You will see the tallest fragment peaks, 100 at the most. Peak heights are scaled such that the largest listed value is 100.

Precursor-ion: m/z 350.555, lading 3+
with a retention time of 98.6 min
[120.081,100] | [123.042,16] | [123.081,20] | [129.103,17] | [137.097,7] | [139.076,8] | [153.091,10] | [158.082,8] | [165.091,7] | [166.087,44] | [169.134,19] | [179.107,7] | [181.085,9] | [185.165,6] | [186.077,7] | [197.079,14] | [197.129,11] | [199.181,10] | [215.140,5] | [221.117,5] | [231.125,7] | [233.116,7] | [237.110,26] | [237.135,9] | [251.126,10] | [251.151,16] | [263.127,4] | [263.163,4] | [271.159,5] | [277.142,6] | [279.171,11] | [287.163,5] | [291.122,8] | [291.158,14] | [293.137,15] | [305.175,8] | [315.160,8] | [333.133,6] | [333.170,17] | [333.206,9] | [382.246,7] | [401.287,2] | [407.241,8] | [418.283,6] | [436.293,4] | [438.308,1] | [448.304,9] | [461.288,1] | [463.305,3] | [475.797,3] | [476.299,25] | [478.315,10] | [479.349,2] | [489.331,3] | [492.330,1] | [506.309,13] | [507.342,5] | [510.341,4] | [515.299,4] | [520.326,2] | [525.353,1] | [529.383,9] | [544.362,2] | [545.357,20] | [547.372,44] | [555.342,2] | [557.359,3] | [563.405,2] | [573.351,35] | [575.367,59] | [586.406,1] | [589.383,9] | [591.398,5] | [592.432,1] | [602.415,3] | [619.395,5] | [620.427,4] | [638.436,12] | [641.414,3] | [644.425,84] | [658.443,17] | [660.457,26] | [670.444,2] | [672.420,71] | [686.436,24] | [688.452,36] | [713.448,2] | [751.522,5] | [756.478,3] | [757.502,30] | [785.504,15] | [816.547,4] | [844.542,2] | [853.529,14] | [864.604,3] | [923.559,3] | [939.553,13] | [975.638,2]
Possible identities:
#1 VPPKLHVLF (prob. 99%)
Calculated monoisotopic mass: 1048.6433 Da
Bonds covered: 7 of 8
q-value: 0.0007
Residues the ladder does not order: K4-L5
Fragment assignments: 120.081 = imm F | 644.425 = a_6 | 672.420 = b_6 | 575.367 = int. PKLHV | 166.087 = y_1 | 688.452 = int. PKLHVL | 573.351 = int. PPKLH | 476.299 = int. PKLH | 169.134 = a_2 | 853.529 = y_7 | 279.171 = y_2 | 197.129 = b_2 | 478.315 = int. KLHV | 515.299 = y_4 | 436.293 = int. PPKL | 756.478 = y_6 | 463.305 = int. LHVL | 475.797 = y_8²⁺

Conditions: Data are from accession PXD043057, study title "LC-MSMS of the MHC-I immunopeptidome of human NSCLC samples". Origin (species): Homo sapiens. Experimental condition: material: lung tumor tissue; clinical group: non-small cell lung carcinoma; extract: MHC class I immunoprecipitation (W6/32), eluted peptides. Note that the peptides were measured with no protease digestion. Instrument of acquisition: orbitrap.